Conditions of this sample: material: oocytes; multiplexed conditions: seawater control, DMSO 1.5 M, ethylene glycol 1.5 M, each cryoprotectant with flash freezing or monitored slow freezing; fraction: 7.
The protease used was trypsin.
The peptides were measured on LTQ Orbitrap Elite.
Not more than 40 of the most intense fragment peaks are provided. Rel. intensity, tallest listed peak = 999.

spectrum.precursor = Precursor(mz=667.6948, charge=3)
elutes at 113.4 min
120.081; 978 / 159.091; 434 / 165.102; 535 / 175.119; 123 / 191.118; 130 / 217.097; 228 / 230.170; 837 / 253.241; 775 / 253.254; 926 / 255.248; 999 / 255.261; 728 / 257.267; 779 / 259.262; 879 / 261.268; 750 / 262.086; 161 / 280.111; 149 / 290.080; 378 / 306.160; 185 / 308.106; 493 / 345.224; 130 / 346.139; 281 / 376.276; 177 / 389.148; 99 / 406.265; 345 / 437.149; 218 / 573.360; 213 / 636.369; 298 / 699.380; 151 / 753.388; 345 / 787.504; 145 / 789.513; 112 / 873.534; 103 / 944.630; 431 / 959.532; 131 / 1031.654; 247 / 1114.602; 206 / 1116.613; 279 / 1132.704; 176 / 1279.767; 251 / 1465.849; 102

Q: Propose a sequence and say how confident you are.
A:
#1 FC(+57.02)EVWFTSPNK(+229.16)K(+229.16) [99%]

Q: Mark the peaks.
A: 120.081 [imm F] | 230.170 [whole tag] | 308.106 [b2] | 159.091 [imm W] | 944.630 [y4] | 1279.767 [y7] | 1031.654 [y5] | 437.149 [b3] | 376.276 [y1] | 1132.704 [y6] | 280.111 [a2] | 1465.849 [y8] | 389.148 [int C(+57.02)EV]

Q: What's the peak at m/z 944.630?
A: The peak at m/z 944.630 comes from y4, that is, the last 4 residues (PNKK), charge 1+.

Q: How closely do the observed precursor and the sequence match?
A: Referenced to the computed m/z of 667.6938, the error is +1.5 ppm.

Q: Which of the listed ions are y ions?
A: y1, y4, y5, y6, y7 and y8.

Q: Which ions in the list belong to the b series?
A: b2 and b3.